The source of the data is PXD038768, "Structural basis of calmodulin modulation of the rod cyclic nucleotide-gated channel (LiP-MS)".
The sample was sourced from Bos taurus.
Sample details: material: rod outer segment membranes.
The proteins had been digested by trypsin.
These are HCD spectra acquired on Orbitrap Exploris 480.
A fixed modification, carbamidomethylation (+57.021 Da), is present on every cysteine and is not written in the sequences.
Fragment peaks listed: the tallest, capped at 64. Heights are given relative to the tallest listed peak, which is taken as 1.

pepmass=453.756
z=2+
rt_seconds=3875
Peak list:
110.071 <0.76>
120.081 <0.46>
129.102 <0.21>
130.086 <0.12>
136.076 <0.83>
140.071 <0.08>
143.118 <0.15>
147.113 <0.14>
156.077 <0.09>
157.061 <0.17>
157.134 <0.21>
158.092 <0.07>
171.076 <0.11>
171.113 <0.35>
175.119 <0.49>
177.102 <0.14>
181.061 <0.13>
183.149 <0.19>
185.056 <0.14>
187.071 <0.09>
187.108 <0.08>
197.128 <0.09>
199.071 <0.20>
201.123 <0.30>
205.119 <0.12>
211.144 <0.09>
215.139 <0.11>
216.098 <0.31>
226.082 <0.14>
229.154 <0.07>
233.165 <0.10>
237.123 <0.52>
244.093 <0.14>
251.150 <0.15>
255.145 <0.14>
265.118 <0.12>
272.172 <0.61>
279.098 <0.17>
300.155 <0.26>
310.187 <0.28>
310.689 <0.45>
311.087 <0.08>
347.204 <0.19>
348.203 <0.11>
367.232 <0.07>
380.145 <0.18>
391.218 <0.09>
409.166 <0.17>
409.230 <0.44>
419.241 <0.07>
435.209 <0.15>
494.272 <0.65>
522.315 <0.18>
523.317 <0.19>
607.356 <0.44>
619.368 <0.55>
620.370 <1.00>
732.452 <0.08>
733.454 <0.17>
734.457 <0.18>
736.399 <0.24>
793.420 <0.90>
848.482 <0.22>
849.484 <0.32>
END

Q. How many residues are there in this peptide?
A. It has 8 residues.

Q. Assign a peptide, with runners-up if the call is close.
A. LGEIFATR (near certain)

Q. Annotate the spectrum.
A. 120.081: imm(F) | 143.118: a2 | 158.092: y1-17 | 171.113: b2 | 175.119: y1 | 300.155: b3 | 347.204: y3 | 494.272: y4 | 607.356: y5 | 736.399: y6 | 793.420: y7

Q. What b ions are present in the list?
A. b2 and b3.